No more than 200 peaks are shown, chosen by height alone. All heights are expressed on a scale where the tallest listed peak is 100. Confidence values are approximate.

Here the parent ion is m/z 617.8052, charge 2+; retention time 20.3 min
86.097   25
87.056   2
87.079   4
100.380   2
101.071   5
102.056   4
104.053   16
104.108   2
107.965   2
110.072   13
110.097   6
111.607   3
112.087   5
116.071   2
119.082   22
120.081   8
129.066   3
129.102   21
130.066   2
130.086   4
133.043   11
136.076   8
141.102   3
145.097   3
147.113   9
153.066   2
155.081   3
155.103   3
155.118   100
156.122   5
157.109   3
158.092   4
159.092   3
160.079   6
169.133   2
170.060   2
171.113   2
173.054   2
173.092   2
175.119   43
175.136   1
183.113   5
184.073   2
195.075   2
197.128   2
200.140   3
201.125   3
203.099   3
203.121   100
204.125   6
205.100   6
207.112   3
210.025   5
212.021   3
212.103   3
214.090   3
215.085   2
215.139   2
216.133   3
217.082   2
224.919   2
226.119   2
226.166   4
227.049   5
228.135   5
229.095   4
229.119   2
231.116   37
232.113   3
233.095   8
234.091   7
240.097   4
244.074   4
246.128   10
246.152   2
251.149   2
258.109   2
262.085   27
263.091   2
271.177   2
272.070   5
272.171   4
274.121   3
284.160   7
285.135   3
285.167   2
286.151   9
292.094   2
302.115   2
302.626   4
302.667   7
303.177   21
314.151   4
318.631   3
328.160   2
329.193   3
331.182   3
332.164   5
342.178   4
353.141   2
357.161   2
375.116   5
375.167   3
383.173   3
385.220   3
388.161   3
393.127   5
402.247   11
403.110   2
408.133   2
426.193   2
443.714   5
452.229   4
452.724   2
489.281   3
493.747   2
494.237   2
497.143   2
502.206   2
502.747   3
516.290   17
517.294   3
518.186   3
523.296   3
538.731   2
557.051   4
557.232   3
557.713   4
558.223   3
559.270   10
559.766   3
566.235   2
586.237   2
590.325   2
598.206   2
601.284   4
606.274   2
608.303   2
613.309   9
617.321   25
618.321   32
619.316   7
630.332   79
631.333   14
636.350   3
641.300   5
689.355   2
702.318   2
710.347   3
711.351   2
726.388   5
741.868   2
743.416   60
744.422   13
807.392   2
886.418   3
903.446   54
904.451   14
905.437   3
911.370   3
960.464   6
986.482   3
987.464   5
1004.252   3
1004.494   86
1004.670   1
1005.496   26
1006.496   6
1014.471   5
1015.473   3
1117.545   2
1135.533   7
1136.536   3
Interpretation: VMTC(+57.02)INNVQR [0.99]
PTMs: carbamidomethylation on C4 | Theoretical neutral mass: 1233.5958 Da | Error: +0.0 ppm | Cleavages seen: 9 of 9 | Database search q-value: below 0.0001 | Observed mass: 1233.596 Da
Marked peaks: 86.097: immonium L/I | 87.056: immonium N | 101.071: immonium Q | 104.053: immonium M | 112.087: immonium R-NH3 | 133.043: immonium C(cam) | 157.109: y1-H2O | 158.092: y1-NH3 | 175.119: y1 | 200.140: internal-IN-CO | 203.121: a2 | 204.125: a2 M+1 | 205.100: internal-MT-CO | 215.085: internal-MT-H2O | 228.135: internal-IN | 229.095: internal-NN | 231.116: b2 | 233.095: internal-MT | 234.091: internal-TC(+57.02)-CO | 244.074: internal-TC(+57.02)-H2O | 246.128: internal-C(+57.02)I-CO | 262.085: internal-TC(+57.02) | 263.091: internal-TC(+57.02) M+1 | 274.121: internal-C(+57.02)I | 285.167: y2-H2O | 286.151: y2-NH3 | 303.177: y2 | 314.151: b3-H2O | 328.160: internal-NNV | 332.164: b3 | 342.178: internal-INN | 357.161: internal-TC(+57.02)I-H2O | 375.116: internal-MTC(+57.02)-H2O | 375.167: internal-TC(+57.02)I | 385.220: y3-NH3 | 393.127: internal-MTC(+57.02) | 402.247: y3 | 443.714: y7-NH3 2+ | 452.229: y7 2+ | 493.747: y8-H2O 2+ | 494.237: y8-NH3 2+ | 502.206: internal-C(+57.02)INN | 502.747: y8 2+ | 516.290: y4 | 517.294: y4 M+1 | 559.270: y9-H2O 2+ | 613.309: y5-NH3 | 630.332: y5 | 631.333: y5 M+1 | 726.388: y6-NH3 | 743.416: y6 | 744.422: y6 M+1 | 886.418: y7-NH3 | 903.446: y7 | 904.451: y7 M+1 | 986.482: y8-H2O | 987.464: y8-NH3 | 1004.494: y8 | 1005.496: y8 M+1 | 1006.496: y8 M+2 | 1135.533: y9 | 1136.536: y9 M+1

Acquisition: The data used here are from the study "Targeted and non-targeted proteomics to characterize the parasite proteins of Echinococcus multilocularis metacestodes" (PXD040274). Species of origin: Echinococcus multilocularis. Recorded for this sample: material: metacestode vesicle tissue; method: nanoLC C18, Q Exactive, data-dependent label-free. Protease for the digest: trypsin. Method used for fragmentation: HCD.